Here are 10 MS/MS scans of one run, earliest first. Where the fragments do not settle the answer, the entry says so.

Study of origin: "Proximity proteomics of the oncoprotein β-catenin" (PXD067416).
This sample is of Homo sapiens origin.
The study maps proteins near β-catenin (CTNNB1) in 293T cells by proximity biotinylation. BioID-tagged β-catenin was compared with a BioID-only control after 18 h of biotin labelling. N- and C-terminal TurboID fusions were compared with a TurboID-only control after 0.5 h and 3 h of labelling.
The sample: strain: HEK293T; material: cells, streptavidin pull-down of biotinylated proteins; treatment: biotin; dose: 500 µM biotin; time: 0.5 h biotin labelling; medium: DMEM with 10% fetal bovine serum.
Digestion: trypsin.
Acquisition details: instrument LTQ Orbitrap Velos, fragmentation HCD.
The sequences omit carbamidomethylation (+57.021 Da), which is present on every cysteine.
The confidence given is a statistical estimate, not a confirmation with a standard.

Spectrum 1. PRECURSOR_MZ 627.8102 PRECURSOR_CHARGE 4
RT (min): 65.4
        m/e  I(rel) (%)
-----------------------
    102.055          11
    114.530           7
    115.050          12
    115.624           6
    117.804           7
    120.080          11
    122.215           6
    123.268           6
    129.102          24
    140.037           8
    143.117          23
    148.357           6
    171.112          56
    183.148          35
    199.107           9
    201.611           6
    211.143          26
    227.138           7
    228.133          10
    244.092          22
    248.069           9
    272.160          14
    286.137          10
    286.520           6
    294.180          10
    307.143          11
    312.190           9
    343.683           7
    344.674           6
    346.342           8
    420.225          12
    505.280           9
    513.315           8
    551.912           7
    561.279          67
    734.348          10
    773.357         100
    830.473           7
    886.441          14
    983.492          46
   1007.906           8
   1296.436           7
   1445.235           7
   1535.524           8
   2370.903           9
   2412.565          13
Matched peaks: 102.06 is Imm-E | 129.10 is y1-H2O | 143.12 is a2 | 171.11 is b2 | 228.13 is b3 | 244.09 is int(GGE) | 286.14 is int(GEV) | 307.14 is y2 | 420.23 is y3 | 734.35 is y6
Leading candidate: LGGEVSCLVAGTKCDKVAQDLCK
Chance of being right: 0.90
Precursor error: -2.6 ppm; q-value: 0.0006; Order taken from the database: L1-G2, E4-V17, A18-D20, C22-K23
Likely interfering peptide: VATPLPDPMASR/2 at m/z 627.83, with 272.16 is b3 | 561.28 is y5 | 773.36 is y7 | 886.44 is y8 | 983.49 is y9

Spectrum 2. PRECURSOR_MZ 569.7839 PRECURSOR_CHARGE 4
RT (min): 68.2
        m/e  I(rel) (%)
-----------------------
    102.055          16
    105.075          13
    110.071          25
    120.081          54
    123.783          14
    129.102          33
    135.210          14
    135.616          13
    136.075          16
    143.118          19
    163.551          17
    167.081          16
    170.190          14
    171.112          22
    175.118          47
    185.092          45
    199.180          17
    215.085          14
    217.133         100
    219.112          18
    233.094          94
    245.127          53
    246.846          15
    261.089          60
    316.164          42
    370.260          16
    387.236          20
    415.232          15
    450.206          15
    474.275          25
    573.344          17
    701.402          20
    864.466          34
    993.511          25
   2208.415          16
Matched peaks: 102.06 is a1 | 110.07 is Imm-H | 120.08 is Imm-F | 136.08 is Imm-Y | 143.12 is int(AV-CO) | 171.11 is int(AV) | 175.12 is y1 | 217.13 is int(PF-CO) | 219.11 is int(FA) | 233.09 is a2 | 245.13 is int(PF) | 261.09 is b2 | 316.16 is int(PFA) | 415.23 is int(PFAV) | 474.28 is y4 | 573.34 is y5 | 701.40 is y6 | 864.47 is y7 | 993.51 is y8
Leading candidate: EMIPFAVVGSDHEYQVNGKR
Chance of being right: 0.90
Precursor error: +0.4 ppm; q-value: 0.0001; Order taken from the database: E1-M2, I3-H12, N17-K19

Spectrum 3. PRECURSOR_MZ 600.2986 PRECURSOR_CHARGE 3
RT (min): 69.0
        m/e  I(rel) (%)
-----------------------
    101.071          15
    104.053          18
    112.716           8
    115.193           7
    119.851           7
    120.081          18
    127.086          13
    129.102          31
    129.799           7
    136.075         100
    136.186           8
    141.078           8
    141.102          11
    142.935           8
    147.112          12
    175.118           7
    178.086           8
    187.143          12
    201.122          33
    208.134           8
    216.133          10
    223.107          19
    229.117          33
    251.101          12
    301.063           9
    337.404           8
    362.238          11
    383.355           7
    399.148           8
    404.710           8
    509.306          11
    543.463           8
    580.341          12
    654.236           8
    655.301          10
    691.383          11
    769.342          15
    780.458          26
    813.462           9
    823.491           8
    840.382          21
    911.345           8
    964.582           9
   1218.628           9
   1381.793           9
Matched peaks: 120.08 is Imm-F | 129.10 is y1-H2O | 136.08 is Imm-Y | 147.11 is y1 | 223.11 is a2 | 251.10 is b2 | 362.24 is y3 | 399.15 is int(GPED) | 509.31 is y4 | 580.34 is y5 | 780.46 is y7 | 964.58 is y9
Leading candidate: YSGPEDDAAISLAFSKK
Chance of being right: 0.90
Precursor error: -2.5 ppm; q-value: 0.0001; Order taken from the database: Y1-S2, G3-A8, A9-I10, S11-L12, S15-K16

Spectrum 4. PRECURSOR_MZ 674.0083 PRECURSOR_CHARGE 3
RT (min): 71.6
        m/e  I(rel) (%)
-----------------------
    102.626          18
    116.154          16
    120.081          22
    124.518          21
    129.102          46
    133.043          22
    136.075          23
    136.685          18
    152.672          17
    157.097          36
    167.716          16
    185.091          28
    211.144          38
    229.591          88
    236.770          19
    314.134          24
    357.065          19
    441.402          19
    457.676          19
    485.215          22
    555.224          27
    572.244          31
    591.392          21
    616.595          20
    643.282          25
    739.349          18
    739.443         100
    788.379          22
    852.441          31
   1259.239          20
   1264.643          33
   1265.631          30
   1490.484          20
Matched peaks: 129.10 is y1-H2O | 133.04 is Imm-C(cam) | 136.08 is Imm-Y | 157.10 is a2 | 185.09 is b2 | 314.13 is int(PSE) | 485.22 is int(PCNL) | 555.22 is b5-NH3 | 572.24 is b5 | 643.28 is b6 | 739.35 is b7-NH3 | 852.44 is y7 | 1264.64 is y11
Leading candidate: SPCNLAIPSEVDVEKYAK
Chance of being right: 0.90
Precursor error: +2.4 ppm; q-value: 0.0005; Order taken from the database: S1-P2, C3-L5, P8-V11, D12-K18

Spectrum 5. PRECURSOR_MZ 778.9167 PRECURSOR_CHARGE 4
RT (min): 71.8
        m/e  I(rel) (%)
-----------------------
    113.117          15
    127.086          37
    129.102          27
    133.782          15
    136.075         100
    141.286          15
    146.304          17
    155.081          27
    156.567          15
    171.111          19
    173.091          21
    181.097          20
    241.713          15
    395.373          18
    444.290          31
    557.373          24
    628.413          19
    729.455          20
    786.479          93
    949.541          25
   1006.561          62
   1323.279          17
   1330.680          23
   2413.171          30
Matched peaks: 136.08 is Imm-Y | 155.08 is int(AT-H2O) | 171.11 is b2 | 173.09 is int(AT) | 444.29 is y4 | 557.37 is y5 | 628.41 is y6 | 729.46 is y7 | 786.48 is y8 | 949.54 is y9 | 1006.56 is y10
Leading candidate: VAPSGGKVTVLTHCNTGALATAGYGTALGVIR
Chance of being right: 0.90
Precursor error: -3.9 ppm; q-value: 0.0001; Order taken from the database: V1-A2, P3-A22, G29-R32

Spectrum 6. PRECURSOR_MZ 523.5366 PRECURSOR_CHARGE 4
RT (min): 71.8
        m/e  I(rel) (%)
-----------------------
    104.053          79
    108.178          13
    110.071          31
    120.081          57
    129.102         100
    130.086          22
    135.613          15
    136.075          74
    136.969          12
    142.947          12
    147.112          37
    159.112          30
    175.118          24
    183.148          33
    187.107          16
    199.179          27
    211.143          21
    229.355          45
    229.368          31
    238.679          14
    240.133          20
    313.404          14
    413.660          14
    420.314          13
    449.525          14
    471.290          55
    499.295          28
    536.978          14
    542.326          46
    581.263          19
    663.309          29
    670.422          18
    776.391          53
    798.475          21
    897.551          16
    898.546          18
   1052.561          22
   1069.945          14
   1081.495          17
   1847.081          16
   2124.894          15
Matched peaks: 104.05 is Imm-M | 129.10 is y1-H2O | 130.09 is y1-NH3 | 136.08 is Imm-Y | 147.11 is y1 | 471.29 is y4 | 542.33 is y5 | 670.42 is y6 | 776.39 is b6 | 798.48 is y7 | 897.55 is y8 | 898.55 is y8 isotope | 1081.50 is b9
Leading candidate: LYRLDDMSSIVQKAPNLK
Chance of being right: 0.90
Precursor error: -1.0 ppm; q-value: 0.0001; Order taken from the database: L1-D6, M7-S9, P15-L17

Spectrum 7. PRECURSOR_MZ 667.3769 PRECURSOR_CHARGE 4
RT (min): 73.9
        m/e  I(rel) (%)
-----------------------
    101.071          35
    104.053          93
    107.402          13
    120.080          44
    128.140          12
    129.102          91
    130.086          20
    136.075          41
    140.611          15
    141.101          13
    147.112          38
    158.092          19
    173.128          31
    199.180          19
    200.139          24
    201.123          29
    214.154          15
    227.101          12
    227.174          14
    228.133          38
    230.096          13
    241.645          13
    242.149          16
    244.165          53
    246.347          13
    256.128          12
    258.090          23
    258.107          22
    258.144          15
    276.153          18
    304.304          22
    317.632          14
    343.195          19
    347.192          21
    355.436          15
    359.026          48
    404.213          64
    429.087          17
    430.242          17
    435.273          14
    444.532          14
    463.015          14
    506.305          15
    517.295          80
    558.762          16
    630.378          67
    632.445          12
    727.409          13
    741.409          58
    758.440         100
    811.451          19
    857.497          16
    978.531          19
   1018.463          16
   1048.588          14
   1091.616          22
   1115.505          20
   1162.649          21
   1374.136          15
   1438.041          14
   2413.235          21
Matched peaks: 101.07 is Imm-Q | 129.10 is y1-H2O | 130.09 is y1-NH3 | 136.08 is Imm-Y | 147.11 is y1 | 173.13 is int(SL-CO) | 199.18 is a2 | 200.14 is int(AK) | 201.12 is int(SL) | 214.15 is int(QI-CO) | 227.17 is b2 | 228.13 is int(NL) | 242.15 is int(QI) | 256.13 is int(PAS) | 258.11 is int(GAE) | 258.14 is y2-H2O | 276.15 is y2 | 347.19 is y3 | 404.21 is y4 | 435.27 is b4 | 506.31 is b5 | 517.30 is y5 | 630.38 is y6 | 727.41 is b14++ | 741.41 is y7-NH3 | 758.44 is y7 | 811.45 is b16++ | 857.50 is y8 | 978.53 is b10 | 1091.62 is b11 | 1162.65 is b12
Leading candidate: LIAHAGSLTNLAKYPASTVQILGAEK
Chance of being right: 0.99
Precursor error: -0.7 ppm; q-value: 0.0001; Order taken from the database: A3-H4, G6-N10, K13-Y14, P15-A16, S17-T18

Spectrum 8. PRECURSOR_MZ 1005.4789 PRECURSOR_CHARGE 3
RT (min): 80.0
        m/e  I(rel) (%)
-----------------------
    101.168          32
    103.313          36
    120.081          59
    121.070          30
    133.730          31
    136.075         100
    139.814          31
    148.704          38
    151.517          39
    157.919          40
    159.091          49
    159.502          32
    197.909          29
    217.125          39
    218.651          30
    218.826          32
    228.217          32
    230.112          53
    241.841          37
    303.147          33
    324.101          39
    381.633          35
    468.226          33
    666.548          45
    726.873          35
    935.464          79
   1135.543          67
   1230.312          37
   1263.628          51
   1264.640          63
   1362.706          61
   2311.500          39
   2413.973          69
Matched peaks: 120.08 is Imm-F | 136.08 is Imm-Y | 159.09 is Imm-W | 230.11 is b2 | 935.46 is y8 | 1135.54 is y10 | 1263.63 is y11 | 1264.64 is y11 isotope | 1362.71 is y12
Leading candidate: QTFYCVPVPGESTWVKEAYVNANQAR
Chance of being right: 0.60

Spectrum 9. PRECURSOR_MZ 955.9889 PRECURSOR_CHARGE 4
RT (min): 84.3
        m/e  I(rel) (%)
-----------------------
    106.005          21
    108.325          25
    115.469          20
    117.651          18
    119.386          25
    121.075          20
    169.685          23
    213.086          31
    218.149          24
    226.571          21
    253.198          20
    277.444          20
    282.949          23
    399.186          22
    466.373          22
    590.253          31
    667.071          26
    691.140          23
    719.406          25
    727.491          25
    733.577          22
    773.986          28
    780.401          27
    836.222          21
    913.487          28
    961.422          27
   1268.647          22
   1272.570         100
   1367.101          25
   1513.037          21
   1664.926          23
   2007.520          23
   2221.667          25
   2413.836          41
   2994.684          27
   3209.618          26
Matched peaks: 218.15 is y2 | 399.19 is int(PSVD) | 590.25 is y5 | 719.41 is b14++ | 913.49 is b9 | 961.42 is y8 | 1272.57 is y11
Leading candidate: VKGDVDVSLPKLEGDLTGPSVDVEVPDVELECPDAK
Chance of being right: 0.60

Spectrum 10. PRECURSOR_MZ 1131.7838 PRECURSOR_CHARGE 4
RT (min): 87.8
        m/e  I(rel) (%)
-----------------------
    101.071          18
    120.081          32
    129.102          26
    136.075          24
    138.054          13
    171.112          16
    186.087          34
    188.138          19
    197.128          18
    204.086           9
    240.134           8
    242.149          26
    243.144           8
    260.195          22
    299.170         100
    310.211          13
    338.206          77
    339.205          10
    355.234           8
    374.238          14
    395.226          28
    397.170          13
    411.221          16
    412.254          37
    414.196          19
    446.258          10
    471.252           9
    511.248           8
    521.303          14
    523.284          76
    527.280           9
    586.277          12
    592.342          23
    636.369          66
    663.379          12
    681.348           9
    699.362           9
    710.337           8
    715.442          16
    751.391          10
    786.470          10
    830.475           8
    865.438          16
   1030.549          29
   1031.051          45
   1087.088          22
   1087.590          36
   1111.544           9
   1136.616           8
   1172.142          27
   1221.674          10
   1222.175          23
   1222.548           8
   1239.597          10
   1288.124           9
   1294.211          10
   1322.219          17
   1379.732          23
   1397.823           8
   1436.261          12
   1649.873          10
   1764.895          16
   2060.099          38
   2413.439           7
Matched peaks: 101.07 is Imm-Q | 120.08 is Imm-F | 136.08 is Imm-Y | 242.15 is b2 | 260.20 is y2 | 338.21 is b3-NH3 | 355.23 is b3 | 374.24 is y3 | 521.30 is y4 | 592.34 is y5 | 663.38 is y6 | 1111.54 is y10 | 1239.60 is y11
Leading candidate: LQIQCVVEDDKVGTDM(ox)LEEQITAFEDYVQSM(ox)DVAAFNKI
Chance of being right: 0.60